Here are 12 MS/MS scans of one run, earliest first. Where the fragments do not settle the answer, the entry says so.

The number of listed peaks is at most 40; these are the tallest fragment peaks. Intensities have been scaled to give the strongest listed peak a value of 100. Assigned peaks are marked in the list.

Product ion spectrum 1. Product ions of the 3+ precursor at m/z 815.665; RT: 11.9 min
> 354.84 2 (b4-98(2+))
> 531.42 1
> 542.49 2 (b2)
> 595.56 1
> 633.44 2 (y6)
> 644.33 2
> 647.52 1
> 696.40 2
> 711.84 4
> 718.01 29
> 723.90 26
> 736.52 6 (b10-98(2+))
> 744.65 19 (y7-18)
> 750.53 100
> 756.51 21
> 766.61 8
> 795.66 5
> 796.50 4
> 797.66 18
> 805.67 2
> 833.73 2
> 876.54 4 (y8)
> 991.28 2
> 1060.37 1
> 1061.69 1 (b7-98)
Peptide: (+229.16)-RRPS(+79.97)GS(+79.97)EQS(+79.97)DNESVQSGR [0.80]

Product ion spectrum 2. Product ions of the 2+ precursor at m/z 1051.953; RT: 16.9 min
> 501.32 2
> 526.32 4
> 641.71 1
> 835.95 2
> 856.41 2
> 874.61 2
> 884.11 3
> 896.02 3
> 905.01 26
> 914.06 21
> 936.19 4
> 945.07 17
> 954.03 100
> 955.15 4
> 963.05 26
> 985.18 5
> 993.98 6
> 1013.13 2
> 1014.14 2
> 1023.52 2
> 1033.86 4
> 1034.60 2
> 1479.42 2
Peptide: no reliable match

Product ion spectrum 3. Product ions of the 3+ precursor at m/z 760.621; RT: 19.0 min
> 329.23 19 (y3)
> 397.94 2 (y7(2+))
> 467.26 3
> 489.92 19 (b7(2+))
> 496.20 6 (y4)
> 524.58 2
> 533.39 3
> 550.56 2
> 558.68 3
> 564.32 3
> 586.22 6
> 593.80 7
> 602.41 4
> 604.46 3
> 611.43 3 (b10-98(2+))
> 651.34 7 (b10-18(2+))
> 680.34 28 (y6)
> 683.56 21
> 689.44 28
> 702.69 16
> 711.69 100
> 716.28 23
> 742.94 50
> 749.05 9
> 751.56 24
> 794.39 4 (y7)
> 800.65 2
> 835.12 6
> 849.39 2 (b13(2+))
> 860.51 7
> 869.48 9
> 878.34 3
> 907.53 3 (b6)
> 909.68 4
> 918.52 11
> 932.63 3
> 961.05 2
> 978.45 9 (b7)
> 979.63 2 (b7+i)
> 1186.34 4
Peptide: (+229.16)-M(+15.99)ETVSNASS(+79.97)SS(+79.97)NPSS(+79.97)PGR [0.35] or (+229.16)-M(+15.99)ETVSNASSS(+79.97)S(+79.97)NPSS(+79.97)PGR [0.15] or (+229.16)-M(+15.99)ETVSNASS(+79.97)S(+79.97)SNPSS(+79.97)PGR [0.15] or (+229.16)-M(+15.99)ETVSNAS(+79.97)SSS(+79.97)NPSS(+79.97)PGR [0.10]

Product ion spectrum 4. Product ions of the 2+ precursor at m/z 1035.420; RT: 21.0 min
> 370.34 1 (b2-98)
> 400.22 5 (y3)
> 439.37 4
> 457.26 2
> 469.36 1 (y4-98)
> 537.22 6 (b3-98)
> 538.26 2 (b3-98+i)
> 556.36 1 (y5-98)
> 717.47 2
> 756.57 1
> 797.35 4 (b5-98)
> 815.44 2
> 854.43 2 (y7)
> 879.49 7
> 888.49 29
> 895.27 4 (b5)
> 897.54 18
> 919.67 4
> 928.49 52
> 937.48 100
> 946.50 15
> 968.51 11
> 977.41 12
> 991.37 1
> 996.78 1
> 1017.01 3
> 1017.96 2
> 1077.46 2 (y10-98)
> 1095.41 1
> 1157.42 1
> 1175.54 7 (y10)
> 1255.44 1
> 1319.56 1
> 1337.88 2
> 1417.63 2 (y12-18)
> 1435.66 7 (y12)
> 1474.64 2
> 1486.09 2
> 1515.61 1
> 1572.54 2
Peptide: (+229.16)-S(+79.97)AS(+79.97)PYPSHSLSS(+79.97)PQR [0.65] or (+229.16)-S(+79.97)AS(+79.97)PYPSHSLS(+79.97)SPQR [0.05]

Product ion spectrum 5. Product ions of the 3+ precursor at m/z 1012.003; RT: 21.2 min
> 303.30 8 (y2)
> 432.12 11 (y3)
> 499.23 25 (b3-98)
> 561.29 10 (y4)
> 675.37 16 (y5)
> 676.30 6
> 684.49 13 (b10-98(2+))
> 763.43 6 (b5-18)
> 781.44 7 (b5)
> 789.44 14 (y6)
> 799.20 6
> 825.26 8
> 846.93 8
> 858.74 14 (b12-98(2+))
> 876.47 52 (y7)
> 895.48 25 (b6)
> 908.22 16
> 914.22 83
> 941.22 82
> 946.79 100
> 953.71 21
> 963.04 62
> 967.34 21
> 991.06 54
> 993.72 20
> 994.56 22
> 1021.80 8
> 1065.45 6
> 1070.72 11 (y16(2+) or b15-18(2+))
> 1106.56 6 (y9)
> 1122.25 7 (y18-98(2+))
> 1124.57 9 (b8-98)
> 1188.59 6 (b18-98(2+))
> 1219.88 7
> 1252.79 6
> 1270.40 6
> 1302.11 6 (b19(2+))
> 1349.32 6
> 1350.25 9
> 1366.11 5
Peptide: (+229.16)-EAS(+79.97)PSNS(+79.97)C(+57.02)QDS(+79.97)T(+79.97)DTESNNEEQR [0.35] or (+229.16)-EAS(+79.97)PS(+79.97)NSC(+57.02)QDS(+79.97)T(+79.97)DTESNNEEQR [0.10] or (+229.16)-EAS(+79.97)PSNS(+79.97)C(+57.02)QDS(+79.97)TDT(+79.97)ESNNEEQR [0.10] or (+229.16)-EAS(+79.97)PS(+79.97)NS(+79.97)C(+57.02)QDS(+79.97)TDTESNNEEQR [0.05]

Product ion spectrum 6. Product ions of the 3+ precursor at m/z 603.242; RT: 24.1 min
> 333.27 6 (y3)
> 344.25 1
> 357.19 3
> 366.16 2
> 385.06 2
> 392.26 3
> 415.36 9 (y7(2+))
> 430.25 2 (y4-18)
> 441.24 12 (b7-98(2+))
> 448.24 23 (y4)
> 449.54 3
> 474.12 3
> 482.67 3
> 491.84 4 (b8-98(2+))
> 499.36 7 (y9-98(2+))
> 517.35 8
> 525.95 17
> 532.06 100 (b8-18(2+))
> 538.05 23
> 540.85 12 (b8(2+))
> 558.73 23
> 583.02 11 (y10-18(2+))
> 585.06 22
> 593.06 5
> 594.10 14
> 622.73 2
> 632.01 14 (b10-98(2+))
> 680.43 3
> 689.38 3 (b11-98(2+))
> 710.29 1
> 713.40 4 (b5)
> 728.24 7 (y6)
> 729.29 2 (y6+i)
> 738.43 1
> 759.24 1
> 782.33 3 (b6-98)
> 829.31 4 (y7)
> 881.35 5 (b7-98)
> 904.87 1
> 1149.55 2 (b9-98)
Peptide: (+229.16)-T(+79.97)ASGSS(+79.97)VTS(+79.97)LDGTR [0.35] or (+229.16)-TAS(+79.97)GSS(+79.97)VTS(+79.97)LDGTR [0.30] or (+229.16)-TASGS(+79.97)S(+79.97)VTS(+79.97)LDGTR [0.15]

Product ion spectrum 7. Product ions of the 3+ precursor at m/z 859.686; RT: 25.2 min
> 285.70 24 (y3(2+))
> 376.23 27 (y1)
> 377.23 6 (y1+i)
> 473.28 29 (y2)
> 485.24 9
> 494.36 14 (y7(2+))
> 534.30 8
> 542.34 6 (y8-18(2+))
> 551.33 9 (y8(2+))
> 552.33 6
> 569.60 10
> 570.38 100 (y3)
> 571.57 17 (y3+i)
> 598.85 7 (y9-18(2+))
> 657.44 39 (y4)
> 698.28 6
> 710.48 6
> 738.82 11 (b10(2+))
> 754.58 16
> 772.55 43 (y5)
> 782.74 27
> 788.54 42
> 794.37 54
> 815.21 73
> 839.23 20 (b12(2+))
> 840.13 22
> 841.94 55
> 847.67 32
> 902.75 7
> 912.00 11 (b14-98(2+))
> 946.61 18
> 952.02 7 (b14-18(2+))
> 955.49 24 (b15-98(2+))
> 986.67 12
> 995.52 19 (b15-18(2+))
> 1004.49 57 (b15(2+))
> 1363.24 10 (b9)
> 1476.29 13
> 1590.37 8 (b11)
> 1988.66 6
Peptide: (+229.16)-SAS(+79.97)S(+79.97)DTS(+79.97)EELNSQDSPPK(+229.16) [0.25] or (+229.16)-SASS(+79.97)DT(+79.97)S(+79.97)EELNSQDSPPK(+229.16) [0.10] or (+229.16)-SAS(+79.97)SDT(+79.97)S(+79.97)EELNSQDSPPK(+229.16) [0.10] or (+229.16)-SAS(+79.97)S(+79.97)DT(+79.97)SEELNSQDSPPK(+229.16) [0.05]

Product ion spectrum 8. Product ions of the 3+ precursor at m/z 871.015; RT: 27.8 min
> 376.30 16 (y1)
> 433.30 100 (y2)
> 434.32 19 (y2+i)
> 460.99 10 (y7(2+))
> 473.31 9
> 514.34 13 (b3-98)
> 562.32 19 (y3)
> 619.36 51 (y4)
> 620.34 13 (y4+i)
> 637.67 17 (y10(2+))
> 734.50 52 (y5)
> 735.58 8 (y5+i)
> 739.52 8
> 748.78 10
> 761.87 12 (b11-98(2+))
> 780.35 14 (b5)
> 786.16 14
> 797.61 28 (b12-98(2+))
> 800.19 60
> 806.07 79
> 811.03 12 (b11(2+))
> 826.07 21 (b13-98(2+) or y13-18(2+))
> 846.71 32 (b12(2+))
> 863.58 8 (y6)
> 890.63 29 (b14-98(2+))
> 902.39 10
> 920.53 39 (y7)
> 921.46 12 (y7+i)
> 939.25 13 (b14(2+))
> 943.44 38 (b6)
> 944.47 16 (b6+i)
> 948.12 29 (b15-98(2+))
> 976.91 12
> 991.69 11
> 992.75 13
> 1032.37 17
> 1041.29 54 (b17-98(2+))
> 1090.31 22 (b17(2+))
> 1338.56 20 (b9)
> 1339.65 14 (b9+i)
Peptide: (+229.16)-TNS(+79.97)PAYS(+79.97)DIS(+79.97)DAGEDGEGK(+229.16) [0.70] or (+229.16)-T(+79.97)NSPAYS(+79.97)DIS(+79.97)DAGEDGEGK(+229.16) [0.15] or (+229.16)-TNS(+79.97)PAY(+79.97)SDIS(+79.97)DAGEDGEGK(+229.16) [0.05]

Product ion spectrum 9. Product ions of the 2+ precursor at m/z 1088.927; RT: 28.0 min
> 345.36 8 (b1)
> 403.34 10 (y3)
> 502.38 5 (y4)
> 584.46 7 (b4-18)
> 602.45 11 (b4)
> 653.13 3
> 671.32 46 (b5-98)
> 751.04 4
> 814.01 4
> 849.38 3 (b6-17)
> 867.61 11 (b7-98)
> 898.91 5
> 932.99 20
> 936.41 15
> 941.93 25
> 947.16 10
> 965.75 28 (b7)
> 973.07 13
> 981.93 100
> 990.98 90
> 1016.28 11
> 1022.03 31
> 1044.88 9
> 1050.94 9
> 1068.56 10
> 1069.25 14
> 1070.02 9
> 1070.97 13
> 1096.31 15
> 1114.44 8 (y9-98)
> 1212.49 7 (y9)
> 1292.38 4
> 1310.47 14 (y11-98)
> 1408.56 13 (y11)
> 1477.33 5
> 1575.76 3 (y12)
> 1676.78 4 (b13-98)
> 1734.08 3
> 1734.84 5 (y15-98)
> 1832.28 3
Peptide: (+229.16)-DGSIS(+79.97)PVSS(+79.97)EC(+57.02)S(+79.97)VVER [0.35] or (+229.16)-DGSIS(+79.97)PVS(+79.97)SEC(+57.02)S(+79.97)VVER [0.30] or (+229.16)-DGSIS(+79.97)PVS(+79.97)S(+79.97)EC(+57.02)SVVER [0.25]

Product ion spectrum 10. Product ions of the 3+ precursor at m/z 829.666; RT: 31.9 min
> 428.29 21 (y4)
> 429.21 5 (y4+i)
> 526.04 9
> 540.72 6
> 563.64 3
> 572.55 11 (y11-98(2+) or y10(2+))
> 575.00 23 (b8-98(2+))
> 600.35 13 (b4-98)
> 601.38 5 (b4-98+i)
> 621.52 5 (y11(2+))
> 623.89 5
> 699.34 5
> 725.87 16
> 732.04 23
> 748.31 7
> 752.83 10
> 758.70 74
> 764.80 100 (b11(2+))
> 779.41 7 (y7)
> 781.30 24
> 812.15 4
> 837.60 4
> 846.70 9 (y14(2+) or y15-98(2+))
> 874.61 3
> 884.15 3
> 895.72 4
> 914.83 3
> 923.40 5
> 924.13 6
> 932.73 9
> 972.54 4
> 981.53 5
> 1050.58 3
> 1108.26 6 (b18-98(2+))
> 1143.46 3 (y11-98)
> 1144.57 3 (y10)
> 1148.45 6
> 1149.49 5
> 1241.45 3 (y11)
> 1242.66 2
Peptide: (+229.16)-AMVS(+79.97)PFHS(+79.97)PPST(+79.97)PSS(+79.97)PGVR [0.50] or (+229.16)-AMVS(+79.97)PFHS(+79.97)PPS(+79.97)TPSS(+79.97)PGVR [0.15] or (+229.16)-AMVS(+79.97)PFHS(+79.97)PPS(+79.97)T(+79.97)PSSPGVR [0.15] or (+229.16)-AMVS(+79.97)PFHS(+79.97)PPST(+79.97)PS(+79.97)SPGVR [0.10]

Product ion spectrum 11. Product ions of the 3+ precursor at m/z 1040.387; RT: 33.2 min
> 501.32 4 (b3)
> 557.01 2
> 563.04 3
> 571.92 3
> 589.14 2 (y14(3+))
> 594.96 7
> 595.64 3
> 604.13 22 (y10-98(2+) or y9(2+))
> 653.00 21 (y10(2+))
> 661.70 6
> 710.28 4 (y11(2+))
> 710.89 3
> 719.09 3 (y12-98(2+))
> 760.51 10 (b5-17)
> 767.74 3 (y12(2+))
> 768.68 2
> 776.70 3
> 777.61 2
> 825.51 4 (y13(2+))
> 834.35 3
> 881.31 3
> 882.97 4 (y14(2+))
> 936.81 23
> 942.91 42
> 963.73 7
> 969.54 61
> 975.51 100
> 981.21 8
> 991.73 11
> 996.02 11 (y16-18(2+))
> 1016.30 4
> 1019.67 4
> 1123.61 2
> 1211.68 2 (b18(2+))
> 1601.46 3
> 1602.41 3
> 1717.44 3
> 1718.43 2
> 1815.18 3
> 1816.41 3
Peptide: (+229.16)-GVDFES(+79.97)S(+79.97)EDDDDDPFM(+15.99)NTSS(+79.97)LRR [0.35] or (+229.16)-GVDFES(+79.97)S(+79.97)EDDDDDPFM(+15.99)NTS(+79.97)SLRR [0.35] or (+229.16)-GVDFES(+79.97)S(+79.97)EDDDDDPFM(+15.99)NT(+79.97)SSLRR [0.15]

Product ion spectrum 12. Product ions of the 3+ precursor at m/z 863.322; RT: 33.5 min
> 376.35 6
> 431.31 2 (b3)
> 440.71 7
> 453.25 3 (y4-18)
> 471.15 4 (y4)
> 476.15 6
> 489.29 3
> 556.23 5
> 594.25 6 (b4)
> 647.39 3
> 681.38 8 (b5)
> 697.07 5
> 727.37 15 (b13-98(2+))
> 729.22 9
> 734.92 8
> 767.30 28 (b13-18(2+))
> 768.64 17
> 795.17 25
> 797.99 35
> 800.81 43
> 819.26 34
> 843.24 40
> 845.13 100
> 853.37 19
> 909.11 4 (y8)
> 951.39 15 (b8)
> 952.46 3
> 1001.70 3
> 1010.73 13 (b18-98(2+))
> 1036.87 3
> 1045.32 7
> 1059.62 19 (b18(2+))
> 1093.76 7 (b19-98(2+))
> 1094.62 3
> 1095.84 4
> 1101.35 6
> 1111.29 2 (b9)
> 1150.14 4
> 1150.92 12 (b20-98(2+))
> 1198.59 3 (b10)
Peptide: (+229.16)-GGSYSQAAC(+57.02)SDS(+79.97)AQGS(+79.97)DVS(+79.97)LTA [0.30] or (+229.16)-GGSYSQAAC(+57.02)S(+79.97)DS(+79.97)AQGSDVS(+79.97)LTA [0.20] or (+229.16)-GGSYSQAAC(+57.02)S(+79.97)DSAQGS(+79.97)DVS(+79.97)LTA [0.15] or (+229.16)-GGSYSQAAC(+57.02)SDS(+79.97)AQGS(+79.97)DVSLT(+79.97)A [0.10]

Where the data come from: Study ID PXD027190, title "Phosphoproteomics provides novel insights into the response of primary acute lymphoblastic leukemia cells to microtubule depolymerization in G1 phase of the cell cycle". The sample derives from Homo sapiens. Conditions of this sample: strain: ALL-5 primary acute lymphoblastic leukemia cells; material: cells (G1 phase, elutriated); health: acute lymphoblastic leukemia; medium: Iscove's Modified Dulbecco's Medium with supplements; extract: phosphopeptide enriched (TiO2 and Fe-NTA). The digesting enzyme was trypsin. Run on Orbitrap Fusion Lumos. Fragment tolerance: 0.5 m/z.